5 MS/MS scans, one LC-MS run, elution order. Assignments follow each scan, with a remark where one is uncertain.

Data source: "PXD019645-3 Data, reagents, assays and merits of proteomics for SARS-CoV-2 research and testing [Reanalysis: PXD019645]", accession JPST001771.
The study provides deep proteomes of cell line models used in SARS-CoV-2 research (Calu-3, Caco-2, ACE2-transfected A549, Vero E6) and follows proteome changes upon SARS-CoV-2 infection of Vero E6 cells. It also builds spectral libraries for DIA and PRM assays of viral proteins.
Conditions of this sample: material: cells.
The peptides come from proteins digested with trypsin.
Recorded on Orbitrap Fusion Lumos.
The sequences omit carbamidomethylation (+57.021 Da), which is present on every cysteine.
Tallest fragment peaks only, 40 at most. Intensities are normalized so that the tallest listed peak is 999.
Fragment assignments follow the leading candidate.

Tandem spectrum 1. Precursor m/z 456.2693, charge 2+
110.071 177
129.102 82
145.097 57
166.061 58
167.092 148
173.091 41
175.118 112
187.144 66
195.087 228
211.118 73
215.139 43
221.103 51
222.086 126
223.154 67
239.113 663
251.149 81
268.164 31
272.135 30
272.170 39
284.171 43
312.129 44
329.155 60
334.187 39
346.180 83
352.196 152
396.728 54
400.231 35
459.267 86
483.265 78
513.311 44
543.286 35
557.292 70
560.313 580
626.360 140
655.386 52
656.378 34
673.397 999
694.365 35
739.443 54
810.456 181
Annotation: no ion series assigned
Candidates: unidentified
Neutral mass: 910.524 Da

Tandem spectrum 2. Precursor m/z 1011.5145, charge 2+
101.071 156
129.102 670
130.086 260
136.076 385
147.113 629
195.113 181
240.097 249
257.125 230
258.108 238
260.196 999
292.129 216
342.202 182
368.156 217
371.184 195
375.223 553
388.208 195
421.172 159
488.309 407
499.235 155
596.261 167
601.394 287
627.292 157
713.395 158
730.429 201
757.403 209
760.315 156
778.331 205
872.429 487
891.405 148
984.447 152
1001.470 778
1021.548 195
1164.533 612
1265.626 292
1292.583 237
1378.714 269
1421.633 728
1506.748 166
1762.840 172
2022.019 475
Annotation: 129.10 -> y1-H2O, 130.09 -> y1-NH3, 136.08 -> imm. Y, 147.11 -> y1, 260.20 -> y2, 292.13 -> int. YAG, 342.20 -> int. DLL, 488.31 -> y4, 757.40 -> y7-H2O, 1762.84 -> b17, 2022.02 -> prec
Candidates:
1) KGENPVSYAGMLGTEDLLK (55%)
2) something else (45%)
Neutral mass: 2021.014 Da

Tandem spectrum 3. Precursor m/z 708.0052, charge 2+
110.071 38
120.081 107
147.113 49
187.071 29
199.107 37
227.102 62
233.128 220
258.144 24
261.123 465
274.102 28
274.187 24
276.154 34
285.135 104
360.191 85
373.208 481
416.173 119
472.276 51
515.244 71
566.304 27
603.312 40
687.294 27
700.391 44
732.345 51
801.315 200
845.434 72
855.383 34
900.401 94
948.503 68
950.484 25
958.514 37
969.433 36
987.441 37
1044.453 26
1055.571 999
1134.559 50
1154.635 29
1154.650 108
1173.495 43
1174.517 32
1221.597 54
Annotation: no ion series assigned
Candidates: unknown
Neutral mass: 1413.996 Da

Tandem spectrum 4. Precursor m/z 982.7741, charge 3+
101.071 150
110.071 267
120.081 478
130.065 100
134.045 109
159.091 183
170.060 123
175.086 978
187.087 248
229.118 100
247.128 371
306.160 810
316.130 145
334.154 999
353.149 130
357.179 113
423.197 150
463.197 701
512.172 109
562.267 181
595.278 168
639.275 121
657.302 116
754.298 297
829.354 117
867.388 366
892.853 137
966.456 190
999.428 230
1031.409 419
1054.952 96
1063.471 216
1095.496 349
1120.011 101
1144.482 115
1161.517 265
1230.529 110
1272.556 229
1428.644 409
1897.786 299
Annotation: no ion series assigned
Candidates: no confident match
Neutral mass: 2945.300 Da

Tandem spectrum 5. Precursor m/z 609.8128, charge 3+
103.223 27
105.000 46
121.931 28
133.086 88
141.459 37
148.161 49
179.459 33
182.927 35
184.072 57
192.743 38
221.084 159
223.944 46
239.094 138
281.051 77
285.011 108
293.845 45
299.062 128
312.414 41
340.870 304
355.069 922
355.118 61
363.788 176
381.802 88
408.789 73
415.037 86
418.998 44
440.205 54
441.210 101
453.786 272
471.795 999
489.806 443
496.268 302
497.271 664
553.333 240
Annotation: no ion series assigned
Candidates: no peptide assigned
Neutral mass: 1826.417 Da